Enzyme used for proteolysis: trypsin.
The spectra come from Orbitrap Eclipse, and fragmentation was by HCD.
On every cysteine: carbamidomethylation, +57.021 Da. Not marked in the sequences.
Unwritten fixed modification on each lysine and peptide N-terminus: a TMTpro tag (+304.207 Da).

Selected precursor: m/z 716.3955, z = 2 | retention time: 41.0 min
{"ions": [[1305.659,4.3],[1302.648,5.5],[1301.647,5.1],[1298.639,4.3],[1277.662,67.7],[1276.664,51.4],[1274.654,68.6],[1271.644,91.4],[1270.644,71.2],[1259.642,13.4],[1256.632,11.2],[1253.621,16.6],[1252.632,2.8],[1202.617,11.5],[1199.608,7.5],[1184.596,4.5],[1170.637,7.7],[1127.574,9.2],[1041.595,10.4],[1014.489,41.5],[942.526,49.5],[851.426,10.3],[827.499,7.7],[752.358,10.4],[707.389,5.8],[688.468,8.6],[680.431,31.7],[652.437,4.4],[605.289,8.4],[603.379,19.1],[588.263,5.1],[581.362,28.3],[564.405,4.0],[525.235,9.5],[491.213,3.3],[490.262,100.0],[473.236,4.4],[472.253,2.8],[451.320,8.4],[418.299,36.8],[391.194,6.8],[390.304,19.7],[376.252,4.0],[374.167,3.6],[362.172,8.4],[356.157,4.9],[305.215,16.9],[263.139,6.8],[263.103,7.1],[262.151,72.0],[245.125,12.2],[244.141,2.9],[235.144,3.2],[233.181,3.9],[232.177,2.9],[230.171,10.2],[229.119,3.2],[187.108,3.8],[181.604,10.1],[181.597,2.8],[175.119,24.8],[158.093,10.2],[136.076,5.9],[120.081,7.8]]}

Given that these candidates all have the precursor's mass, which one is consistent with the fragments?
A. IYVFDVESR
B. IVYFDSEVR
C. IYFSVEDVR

A (IYVFDVESR). Count the b and y ions that match: 15 for A, 9 for B and 5 for C.

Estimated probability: 0.99
Matched peaks:
* 120.08 = immonium F
* 136.08 = immonium Y
* 158.09 = y1-NH3
* 175.12 = y1
* 229.12 = internal-VE
* 235.14 = internal-YV-CO
* 244.14 = y2-H2O
* 245.13 = y2-NH3
* 262.15 = y2
* 263.10 = internal-FD
* 263.14 = internal-YV
* 305.22 = whole tag
* 362.17 = internal-VFD
* 374.17 = y3-NH3
* 390.30 = a1
* 391.19 = y3
* 418.30 = b1
* 472.25 = y4-H2O
* 473.24 = y4-NH3
* 490.26 = y4
* 491.21 = internal-FDVE
* 525.24 = internal-YVFD
* 581.36 = b2
* 588.26 = y5-NH3
* 605.29 = y5
* 652.44 = a3
* 680.43 = b3
* 707.39 = p-H2O 2+
* 752.36 = y6
* 827.50 = b4
* 851.43 = y7
* 942.53 = b5
* 1014.49 = y8
* 1041.60 = b6
* 1170.64 = b7